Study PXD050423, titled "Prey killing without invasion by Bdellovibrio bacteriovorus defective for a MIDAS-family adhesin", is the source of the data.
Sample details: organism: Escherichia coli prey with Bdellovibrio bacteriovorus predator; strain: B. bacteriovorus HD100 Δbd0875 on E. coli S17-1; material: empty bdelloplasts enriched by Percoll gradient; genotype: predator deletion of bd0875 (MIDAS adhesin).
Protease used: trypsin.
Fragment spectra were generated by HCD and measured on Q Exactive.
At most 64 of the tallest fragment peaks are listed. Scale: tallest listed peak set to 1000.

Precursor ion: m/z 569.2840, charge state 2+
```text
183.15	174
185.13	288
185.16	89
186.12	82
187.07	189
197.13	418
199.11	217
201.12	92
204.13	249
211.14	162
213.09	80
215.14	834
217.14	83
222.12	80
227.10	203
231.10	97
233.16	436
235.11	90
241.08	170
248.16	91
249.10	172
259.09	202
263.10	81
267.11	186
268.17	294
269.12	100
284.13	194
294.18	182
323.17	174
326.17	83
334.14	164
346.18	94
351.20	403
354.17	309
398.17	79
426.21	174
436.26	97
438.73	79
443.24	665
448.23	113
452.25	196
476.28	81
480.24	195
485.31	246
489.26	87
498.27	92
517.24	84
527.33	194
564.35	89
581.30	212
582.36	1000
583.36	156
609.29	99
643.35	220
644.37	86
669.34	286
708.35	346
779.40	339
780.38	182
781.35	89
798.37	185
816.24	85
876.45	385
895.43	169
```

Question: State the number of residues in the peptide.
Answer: 10 amino acid residues.

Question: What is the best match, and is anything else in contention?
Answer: EIPEGNFFGK
Match confidence: confident, 99%

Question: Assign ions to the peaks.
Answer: 186.12 -> y2-18, 204.13 -> y2, 215.14 -> a2, 351.20 -> y3, 448.23 -> y8^2+, 498.27 -> y4, 669.34 -> y6, 781.35 -> y7-17, 798.37 -> y7, 895.43 -> y8

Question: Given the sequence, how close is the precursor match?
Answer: Computed m/z 569.2824, giving +2.8 ppm error.

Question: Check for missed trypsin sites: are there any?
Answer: Missed cleavages: none.

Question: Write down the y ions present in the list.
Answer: y2, y3, y4, y6, y7 and y8.